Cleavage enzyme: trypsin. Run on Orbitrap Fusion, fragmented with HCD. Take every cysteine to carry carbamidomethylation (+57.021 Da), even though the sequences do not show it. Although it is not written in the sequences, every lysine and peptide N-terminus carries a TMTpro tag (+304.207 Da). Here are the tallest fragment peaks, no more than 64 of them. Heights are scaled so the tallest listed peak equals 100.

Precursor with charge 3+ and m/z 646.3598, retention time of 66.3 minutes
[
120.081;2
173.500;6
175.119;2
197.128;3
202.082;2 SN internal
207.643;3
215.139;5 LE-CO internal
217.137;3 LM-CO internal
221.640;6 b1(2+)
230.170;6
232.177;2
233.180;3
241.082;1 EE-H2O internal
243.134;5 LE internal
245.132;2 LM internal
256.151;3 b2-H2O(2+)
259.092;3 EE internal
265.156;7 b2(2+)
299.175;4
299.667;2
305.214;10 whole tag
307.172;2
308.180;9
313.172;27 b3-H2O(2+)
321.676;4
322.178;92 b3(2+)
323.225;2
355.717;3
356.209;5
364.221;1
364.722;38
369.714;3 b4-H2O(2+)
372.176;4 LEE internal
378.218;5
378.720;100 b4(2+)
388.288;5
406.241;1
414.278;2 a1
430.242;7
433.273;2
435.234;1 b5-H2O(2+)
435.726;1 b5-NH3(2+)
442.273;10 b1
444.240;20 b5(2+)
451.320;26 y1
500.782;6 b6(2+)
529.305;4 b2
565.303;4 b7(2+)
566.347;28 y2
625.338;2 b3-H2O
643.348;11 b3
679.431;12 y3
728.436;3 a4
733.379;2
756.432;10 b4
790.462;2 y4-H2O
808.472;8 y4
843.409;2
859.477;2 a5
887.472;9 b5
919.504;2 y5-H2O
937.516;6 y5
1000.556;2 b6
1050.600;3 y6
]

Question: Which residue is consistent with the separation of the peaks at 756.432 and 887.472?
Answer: The distance between the peaks is 131.040, which fits the residue mass of methionine (M), 131.040.

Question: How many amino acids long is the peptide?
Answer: 11 residues in total.

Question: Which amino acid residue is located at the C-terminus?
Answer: Lysine, written K.

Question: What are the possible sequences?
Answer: HSNLMLEELDK
Confidence: 0.99

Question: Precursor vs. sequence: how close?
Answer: Theory gives m/z 646.3601; the error is then -0.5 ppm.

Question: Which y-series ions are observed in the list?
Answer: y1, y2, y3, y4, y5 and y6.

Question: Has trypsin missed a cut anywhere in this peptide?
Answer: Zero missed sites.

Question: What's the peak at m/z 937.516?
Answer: m/z 937.516 is due to y5, that is, the last 5 residues (EELDK), charge 1+.